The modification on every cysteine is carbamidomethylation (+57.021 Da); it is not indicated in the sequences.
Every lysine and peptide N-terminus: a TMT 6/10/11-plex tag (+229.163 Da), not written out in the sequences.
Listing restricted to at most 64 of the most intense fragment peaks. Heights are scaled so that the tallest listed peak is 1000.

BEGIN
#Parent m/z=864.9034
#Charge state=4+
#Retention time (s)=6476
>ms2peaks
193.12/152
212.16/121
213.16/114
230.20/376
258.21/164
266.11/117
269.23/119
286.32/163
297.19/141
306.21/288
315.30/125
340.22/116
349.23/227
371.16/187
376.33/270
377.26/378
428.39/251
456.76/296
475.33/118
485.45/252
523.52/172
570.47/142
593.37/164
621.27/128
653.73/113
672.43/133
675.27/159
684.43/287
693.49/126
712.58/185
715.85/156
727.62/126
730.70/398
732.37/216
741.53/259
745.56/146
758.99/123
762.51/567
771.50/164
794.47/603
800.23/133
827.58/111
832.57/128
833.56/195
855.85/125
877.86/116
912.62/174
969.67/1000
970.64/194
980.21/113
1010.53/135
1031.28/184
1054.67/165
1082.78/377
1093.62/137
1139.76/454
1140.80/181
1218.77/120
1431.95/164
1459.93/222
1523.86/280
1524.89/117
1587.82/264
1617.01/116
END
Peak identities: 306.21 y2; 712.58 y6; 1587.82 y15; 794.47 y15^2; 377.26 b1; 684.43 b4; 741.53 b5; 912.62 b8; 969.67 b9; 1082.78 b10; 1139.76 b11; 1431.95 b13; 1617.01 b15; 349.23 a1; 827.58 a7; 970.64 b9+i; 1140.80 b11+i
Possible sequences:
  FPPLGGGGGIGYEANPGVPPATM(ox)SGSMM(ox)GSDMR (confidence 40%)
  FPPLGGGGGIGYEANPGVPPATMSGSM(ox)M(ox)GSDMR (confidence 30%)
  FPPLGGGGGIGYEANPGVPPATM(ox)SGSM(ox)MGSDMR (confidence 10%)
  something else (confidence 20%)
These differ only in where the modification sits.
Source protein: Splicing factor, proline- and glutamine-rich (SFPQ, P23246) | Organism: Homo sapiens | Observed mass: 3455.584 Da

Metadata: Derived from Homo sapiens. Protease used: trypsin. Instrument and fragmentation method: Orbitrap Fusion, HCD. Fragment masses are of low resolution, good to about 0.5 m/z.